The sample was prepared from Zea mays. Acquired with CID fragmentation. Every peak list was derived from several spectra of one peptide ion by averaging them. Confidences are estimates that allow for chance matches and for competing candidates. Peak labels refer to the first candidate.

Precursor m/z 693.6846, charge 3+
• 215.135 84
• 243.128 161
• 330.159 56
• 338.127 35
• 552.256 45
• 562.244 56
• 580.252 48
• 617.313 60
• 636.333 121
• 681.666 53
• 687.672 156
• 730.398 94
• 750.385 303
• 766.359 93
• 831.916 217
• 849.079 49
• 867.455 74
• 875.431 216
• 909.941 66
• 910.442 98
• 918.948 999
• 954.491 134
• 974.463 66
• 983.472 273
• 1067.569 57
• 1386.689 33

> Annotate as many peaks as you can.
mz,ion
918.95,y16(2+)
750.39,y13(2+)
983.47,y17(2+)
831.92,y14(2+)
875.43,y15(2+)
243.13,b2
687.67,precursor-H2O(3+)
954.49,y8
636.33,y11(2+)
910.44,y16-NH3(2+)
730.40,y6
215.14,a2
867.46,y7
974.46,y17-H2O(2+)
909.94,y16-H2O(2+)
617.31,y5
1067.57,y9
330.16,b3
562.24,b5-H2O
580.25,b5
552.26,a5
338.13,internal SSY
1386.69,y12

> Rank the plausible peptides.
LESSYLDGFLSHLQNEVK - 0.99

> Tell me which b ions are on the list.
b2, b3 and b5.

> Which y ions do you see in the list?
y5, y6, y7, y8, y9, y11, y12, y13, y14, y15, y16 and y17.

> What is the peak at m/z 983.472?
m/z 983.472 is identified as y17(2+), representing the last 17 residues (ESSYLDGFLSHLQNEVK), charge 2+.

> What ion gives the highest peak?
The signal at m/z 918.948 is annotated y16(2+): the last 16 residues (SSYLDGFLSHLQNEVK), charge 2+.